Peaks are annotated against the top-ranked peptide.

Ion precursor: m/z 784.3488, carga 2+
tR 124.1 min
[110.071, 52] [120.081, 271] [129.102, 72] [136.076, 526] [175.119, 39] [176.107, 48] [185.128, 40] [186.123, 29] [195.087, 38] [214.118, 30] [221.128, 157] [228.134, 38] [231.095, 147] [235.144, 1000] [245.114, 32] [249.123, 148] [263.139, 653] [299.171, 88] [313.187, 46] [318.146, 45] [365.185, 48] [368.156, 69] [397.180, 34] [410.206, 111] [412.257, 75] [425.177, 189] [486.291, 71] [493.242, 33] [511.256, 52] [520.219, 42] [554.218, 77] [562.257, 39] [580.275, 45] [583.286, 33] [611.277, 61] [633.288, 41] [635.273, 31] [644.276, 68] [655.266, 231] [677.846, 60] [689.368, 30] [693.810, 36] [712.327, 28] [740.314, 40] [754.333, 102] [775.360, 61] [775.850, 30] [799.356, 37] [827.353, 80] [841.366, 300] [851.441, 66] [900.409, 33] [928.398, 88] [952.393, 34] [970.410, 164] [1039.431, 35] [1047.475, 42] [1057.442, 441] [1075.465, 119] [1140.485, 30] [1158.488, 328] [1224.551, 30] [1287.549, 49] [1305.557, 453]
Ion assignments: 231.095 is y_2 | 368.156 is y_3 | 425.177 is y_4 | 554.218 is y_5 | 655.266 is y_6 | 754.333 is y_7 | 841.366 is y_8 | 970.410 is y_9 | 1057.442 is y_10 | 1158.488 is y_11 | 1305.557 is y_12 | 263.139 is b_2 | 410.206 is b_3 | 511.256 is b_4 | 952.393 is y_9-H2O | 1039.431 is y_10-H2O | 520.219 is y_10-H2O^2 | 1140.485 is y_11-H2O | 1287.549 is y_12-H2O | 644.276 is y_12-H2O^2 | 693.810 is y_13-H2O^2 | 493.242 is b_4-H2O | 580.275 is b_5-H2O | 235.144 is a_2 | 195.087 is int(GH) | 221.128 is int(FT-CO) | 249.123 is int(FT) | 110.071 is Imm-H | 120.081 is Imm-F | 136.076 is Imm-Y
Proposed peptides: {"YVFTSESVTEGHPD": "confident"}
PTMs: none; Elemental formula: C69H98N16O26; Mass error: -0.5 ppm; Bond coverage: 11 of 13; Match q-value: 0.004; Observed mass: 1566.683 Da

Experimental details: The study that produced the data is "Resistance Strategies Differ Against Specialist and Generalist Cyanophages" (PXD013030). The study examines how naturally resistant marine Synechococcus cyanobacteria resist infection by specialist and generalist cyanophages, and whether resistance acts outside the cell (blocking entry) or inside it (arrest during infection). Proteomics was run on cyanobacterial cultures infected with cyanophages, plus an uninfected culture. Sample details: organism: Synechococcus; treatment: cyanophage infection. Proteolytic enzyme: trypsin. Precursors were fragmented using HCD; instrument: Q Exactive.